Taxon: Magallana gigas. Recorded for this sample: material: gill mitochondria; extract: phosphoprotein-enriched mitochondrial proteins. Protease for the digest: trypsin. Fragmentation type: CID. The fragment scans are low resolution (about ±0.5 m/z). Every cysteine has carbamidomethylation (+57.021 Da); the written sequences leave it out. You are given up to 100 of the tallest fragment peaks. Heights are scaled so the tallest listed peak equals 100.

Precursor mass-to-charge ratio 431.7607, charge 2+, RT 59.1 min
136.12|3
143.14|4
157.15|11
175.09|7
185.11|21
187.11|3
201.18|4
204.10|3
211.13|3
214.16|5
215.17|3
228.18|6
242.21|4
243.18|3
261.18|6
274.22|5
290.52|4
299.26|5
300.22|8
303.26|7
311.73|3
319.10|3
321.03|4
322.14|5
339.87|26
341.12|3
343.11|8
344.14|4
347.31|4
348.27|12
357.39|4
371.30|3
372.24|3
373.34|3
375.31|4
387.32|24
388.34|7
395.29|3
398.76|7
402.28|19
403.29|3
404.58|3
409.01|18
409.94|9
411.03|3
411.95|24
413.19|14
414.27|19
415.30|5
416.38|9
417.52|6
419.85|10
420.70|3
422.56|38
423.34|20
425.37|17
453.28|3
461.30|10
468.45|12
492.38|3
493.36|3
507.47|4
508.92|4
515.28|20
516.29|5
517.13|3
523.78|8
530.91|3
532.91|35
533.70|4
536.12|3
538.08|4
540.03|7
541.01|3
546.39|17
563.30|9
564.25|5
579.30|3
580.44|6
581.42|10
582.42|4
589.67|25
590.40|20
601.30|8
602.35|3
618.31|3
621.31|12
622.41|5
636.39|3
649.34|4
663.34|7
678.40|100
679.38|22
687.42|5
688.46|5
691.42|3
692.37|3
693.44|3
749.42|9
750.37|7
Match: LAYLQVR (confidence 99%)
Modified residues: none; Formula: C40H67N11O10; Calculated monoisotopic mass: 861.5072 Da; Error: -0.5 ppm
Assigned peaks: 175.09 y1 | 274.22 y2 | 402.28 y3 | 515.28 y4 | 678.40 y5 | 339.87 y5 2+ | 749.42 y6 | 185.11 b2 | 348.27 b3 | 461.30 b4 | 157.15 a2 or y1-H2O | 422.56 precursor-H2O 2+ | 136.12 imm Y | 403.29 y3 iso1 | 516.29 y4 iso1 | 679.38 y5 iso1